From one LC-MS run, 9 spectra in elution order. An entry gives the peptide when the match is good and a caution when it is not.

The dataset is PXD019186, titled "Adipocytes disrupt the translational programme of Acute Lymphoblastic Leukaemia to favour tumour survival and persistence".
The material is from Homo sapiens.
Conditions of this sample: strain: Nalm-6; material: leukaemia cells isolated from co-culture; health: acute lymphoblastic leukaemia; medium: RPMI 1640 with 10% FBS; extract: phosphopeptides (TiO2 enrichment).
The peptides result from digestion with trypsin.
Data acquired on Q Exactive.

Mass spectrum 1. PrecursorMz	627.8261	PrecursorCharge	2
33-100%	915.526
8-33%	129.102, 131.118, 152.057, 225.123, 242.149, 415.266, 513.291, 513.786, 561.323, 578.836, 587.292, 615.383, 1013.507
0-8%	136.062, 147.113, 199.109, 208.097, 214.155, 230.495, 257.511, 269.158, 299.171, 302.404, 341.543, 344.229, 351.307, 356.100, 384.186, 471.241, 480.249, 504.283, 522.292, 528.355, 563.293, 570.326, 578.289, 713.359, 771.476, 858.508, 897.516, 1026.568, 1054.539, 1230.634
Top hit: LQGSGVSLAS[Phospho]KK [98%]
Molecular formula: C50H92N15O20P | Calculated mass: 1253.6381 Da
Labelled peaks:
129.102	y1-H2O+
147.113	y1+
214.155	a2+
225.123	b2-NH3+
242.149	b2+
299.171	b3+
344.229	y3-H3PO4+
415.266	y4-H3PO4+
522.292	y11-H3PO4++
528.355	y5-H3PO4+
578.836	precursor-H3PO4++
615.383	y6-H3PO4+
713.359	y6+
771.476	y8-H3PO4+
858.508	y9-H3PO4+
915.526	y10-H3PO4+
1013.507	y10+

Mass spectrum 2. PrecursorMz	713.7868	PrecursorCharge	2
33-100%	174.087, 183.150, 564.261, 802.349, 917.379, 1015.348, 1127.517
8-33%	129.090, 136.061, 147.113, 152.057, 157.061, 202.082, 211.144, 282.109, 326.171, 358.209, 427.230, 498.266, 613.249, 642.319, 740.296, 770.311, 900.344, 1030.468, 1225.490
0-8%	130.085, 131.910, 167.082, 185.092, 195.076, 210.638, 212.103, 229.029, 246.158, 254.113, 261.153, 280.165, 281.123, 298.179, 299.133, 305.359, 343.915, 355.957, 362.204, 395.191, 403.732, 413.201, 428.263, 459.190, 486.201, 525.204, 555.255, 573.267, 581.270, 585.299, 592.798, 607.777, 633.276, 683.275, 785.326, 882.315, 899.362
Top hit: NSPLDC[Carbamidomethyl]GSAS[Phospho]PNK [99%]
Molecular formula: C53H88N17O25PS | Calculated mass: 1425.5596 Da | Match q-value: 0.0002
Labelled peaks:
130.085	y1-NH3+
147.113	y1+
167.082	int(SP-H2O)
174.087	a2+
183.150	int(PL-CO)
185.092	int(SP)
202.082	b2+
211.144	int(PL)
212.103	int(PN)
261.153	y2+
281.123	b3-H2O+
282.109	b3-NH3+
299.133	b3+
326.171	int(PLD)
358.209	y3+
395.191	b4-NH3+
413.201	int(SPLD)
427.230	y4-H3PO4+
459.190	y9-H3PO4++
486.201	int(PLDC[Carbamidomethyl])
498.266	y5-H3PO4+
525.204	y4+
564.261	y11-H3PO4++
585.299	y6-H3PO4+
607.777	y12-H3PO4++
613.249	y11++
642.319	y7-H3PO4+
683.275	y6+
740.296	y7+
802.349	y8-H3PO4+
882.315	y8-H2O+
917.379	y9-H3PO4+
1015.348	y9+
1030.468	y10-H3PO4+
1127.517	y11-H3PO4+
1225.490	y11+

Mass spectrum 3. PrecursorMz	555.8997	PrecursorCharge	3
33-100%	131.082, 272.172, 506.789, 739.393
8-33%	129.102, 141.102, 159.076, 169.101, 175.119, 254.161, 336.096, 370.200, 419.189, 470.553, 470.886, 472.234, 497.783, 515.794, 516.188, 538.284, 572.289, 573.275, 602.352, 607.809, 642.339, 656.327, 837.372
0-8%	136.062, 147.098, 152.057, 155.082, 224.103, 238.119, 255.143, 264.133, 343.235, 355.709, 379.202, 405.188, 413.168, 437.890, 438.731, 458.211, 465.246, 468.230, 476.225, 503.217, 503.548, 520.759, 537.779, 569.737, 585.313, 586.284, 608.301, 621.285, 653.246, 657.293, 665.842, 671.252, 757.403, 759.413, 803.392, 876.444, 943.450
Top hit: SAPAS[Phospho]PTHPGLMS[Phospho]PR [98%]
Molecular formula: C64H106N20O26P2S | Calculated mass: 1664.6783 Da | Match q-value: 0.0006
Labelled peaks:
131.082	a2+
159.076	b2+
175.119	y1+
238.119	b3-H2O+
254.161	y2-H2O+
255.143	y2-NH3+
272.172	y2+
336.096	int(PAS[Phospho])
370.200	y7-H3PO4++
419.189	y7++
438.731	y8-H3PO4++
472.234	y4-H3PO4+
537.779	y10-H3PO4++
585.313	y5-H3PO4+
621.285	y11-H3PO4++
642.339	y6-H3PO4+
671.252	int(PAS[Phospho]PTH)
739.393	y7-H3PO4+
837.372	y7+
876.444	y8-H3PO4+

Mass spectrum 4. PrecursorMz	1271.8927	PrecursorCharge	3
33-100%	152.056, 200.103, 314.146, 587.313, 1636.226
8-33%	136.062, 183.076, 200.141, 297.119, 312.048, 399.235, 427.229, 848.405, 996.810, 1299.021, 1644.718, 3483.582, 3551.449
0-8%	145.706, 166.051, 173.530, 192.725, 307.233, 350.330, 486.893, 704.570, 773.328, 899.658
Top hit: AQNLPDSS[Phospho]PTQNYISMHSSQNVQTQESSSPQSQK [15%] or AQNLPDSSPTQNYISMHSSQNVQT[Phospho]QESSSPQSQK [10%] or AQNLPDSSPTQNYISMHSSQNVQTQESSS[Phospho]PQSQK [10%] or AQNLPDSSPTQNY[Phospho]ISMHSSQNVQTQESSSPQSQK [5%] or other [60%]
Labelled peaks for the first candidate:
183.076	b2-NH3+
200.103	b2+
297.119	b3-NH3+
314.146	b3+
399.235	a4+
427.229	b4+
587.313	y5+
848.405	y8+

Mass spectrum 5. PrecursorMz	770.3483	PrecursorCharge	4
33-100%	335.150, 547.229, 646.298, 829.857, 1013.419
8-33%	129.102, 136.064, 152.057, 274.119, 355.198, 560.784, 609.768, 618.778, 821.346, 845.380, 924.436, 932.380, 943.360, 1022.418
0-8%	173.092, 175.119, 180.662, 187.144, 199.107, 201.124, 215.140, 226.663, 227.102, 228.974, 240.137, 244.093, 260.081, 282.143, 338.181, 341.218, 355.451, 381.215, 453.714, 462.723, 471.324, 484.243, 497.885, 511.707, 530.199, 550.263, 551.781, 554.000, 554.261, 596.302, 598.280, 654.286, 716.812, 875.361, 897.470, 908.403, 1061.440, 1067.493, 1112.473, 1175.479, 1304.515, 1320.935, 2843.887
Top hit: LTHS[Phospho]LSTSDITAIPEKENEGNDVPDC[Carbamidomethyl]R [45%] or LTHSLS[Phospho]TSDITAIPEKENEGNDVPDC[Carbamidomethyl]R [25%] or LTHSLST[Phospho]SDITAIPEKENEGNDVPDC[Carbamidomethyl]R [10%] or LT[Phospho]HSLSTSDITAIPEKENEGNDVPDC[Carbamidomethyl]R [10%]
Labelled peaks for the first candidate:
173.092	int(TA)
175.119	y1+
187.144	a2+
199.107	int(PE-CO)
201.124	int(LS)
215.140	b2+
227.102	int(PE)
244.093	int(EN)
274.119	y4++
335.150	y2+
355.198	int(PEK)
462.723	b9-H3PO4++
484.243	int(PEKE)
511.707	b9++
530.199	y4-NH3+
547.229	y4+
598.280	int(PEKEN)
609.768	b11-H2O++
618.778	b11++
646.298	y5+
716.812	y12++
821.346	y14-NH3++
829.857	y14++
875.361	y7+
924.436	b9-H3PO4+
932.380	y8+
1022.418	b9+
1061.440	y9+
1175.479	y10+
1304.515	y11+

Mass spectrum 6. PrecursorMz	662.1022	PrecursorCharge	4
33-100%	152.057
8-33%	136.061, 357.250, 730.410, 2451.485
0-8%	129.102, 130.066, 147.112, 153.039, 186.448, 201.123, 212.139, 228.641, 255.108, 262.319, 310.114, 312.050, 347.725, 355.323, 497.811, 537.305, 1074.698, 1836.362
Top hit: KT[Phospho]PEVVQSTRPIIEGSISQGTPIK [55%] or other [45%]
Labelled peaks:
129.102	y1-H2O+
147.112	y1+
212.139	b2-H3PO4+
310.114	b2+
357.250	y3+
537.305	b5-H3PO4+
730.410	y7+

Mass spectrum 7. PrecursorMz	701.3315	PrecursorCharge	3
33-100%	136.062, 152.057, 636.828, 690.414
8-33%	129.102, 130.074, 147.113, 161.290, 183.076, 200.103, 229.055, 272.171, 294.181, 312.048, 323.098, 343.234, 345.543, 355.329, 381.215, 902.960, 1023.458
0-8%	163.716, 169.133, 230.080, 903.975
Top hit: AQDTIS[Phospho]RGSDDSVPVISFK [25%] or AQDTISRGSDDS[Phospho]VPVISFK [25%] or AQDTISRGS[Phospho]DDSVPVISFK [25%] or AQDT[Phospho]ISRGSDDSVPVISFK [15%]
Labelled peaks for the first candidate:
129.102	y1-H2O+
147.113	y1+
183.076	b2-NH3+
200.103	b2+
294.181	y2+
381.215	y3+
690.414	y6+
902.960	y17-H3PO4++

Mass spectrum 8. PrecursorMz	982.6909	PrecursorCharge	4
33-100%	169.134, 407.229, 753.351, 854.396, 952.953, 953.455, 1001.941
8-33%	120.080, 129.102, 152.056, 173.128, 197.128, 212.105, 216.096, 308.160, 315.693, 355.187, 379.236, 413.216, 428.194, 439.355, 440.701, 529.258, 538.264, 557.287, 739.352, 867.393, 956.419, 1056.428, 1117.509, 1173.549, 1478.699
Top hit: [Gln->pyro-Glu]-QVPVMQGTGMQGASIQGGSQPGGFS[Phospho]PGQNQVTPQDHEK [90%]
Molecular formula: C161H252N49O60PS2 | Calculated mass: 3926.7353 Da | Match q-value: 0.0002
Labelled peaks:
120.080	Imm-F
129.102	y1-H2O+
169.134	int(VP-CO)
197.128	int(VP)
212.105	int(PGG)
216.096	int(SQ)
308.160	b3+
379.236	a4+
407.229	b4+
413.216	y3+
538.264	b5+
739.352	y13++
753.351	y6+
854.396	y7+
952.953	y18-H3PO4++
953.455	y8+
1001.941	y18++
1117.509	y22-H3PO4++

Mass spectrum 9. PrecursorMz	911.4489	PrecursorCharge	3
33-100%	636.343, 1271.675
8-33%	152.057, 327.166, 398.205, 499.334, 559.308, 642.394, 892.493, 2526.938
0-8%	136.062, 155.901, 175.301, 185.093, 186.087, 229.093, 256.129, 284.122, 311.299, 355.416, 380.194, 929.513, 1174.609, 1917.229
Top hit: ANLAS[Phospho]PTPADIGSSVPGPQSYPIVTGR [35%] or ANLASPT[Phospho]PADIGSSVPGPQSYPIVTGR [15%] or ANLASPTPADIGS[Phospho]SVPGPQSYPIVTGR [5%] or other [45%]
Labelled peaks for the first candidate:
186.087	b2+
380.194	int(PGPQ)
559.308	y10++
636.343	y12++
642.394	y6+
892.493	y8+
1174.609	y11+
1271.675	y12+